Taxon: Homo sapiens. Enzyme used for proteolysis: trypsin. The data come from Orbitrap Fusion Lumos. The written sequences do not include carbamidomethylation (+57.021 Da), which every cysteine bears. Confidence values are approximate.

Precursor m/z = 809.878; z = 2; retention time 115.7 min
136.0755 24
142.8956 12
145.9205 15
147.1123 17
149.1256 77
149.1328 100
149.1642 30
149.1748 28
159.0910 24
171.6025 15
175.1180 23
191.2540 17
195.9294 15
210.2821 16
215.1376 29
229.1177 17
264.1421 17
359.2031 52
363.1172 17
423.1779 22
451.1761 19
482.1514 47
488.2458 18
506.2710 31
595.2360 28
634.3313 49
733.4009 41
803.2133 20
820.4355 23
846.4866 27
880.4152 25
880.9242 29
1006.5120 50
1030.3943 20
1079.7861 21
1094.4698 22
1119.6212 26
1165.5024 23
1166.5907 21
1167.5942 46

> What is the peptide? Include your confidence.
1) (-17.03)-QEDGSLCLVQFPSR	99%

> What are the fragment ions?
175.1180,y1
359.2031,y3
482.1514,b5-H2O
506.2710,y4
595.2360,b6-H2O
634.3313,y5
733.4009,y6
846.4866,y7
1006.5120,y8

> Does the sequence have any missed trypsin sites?
No site was missed.

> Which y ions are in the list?
y1, y3, y4, y5, y6, y7 and y8.

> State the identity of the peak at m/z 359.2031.
The identity of the m/z 359.2031 peak is y3: the last 3 residues (PSR), charge 1+.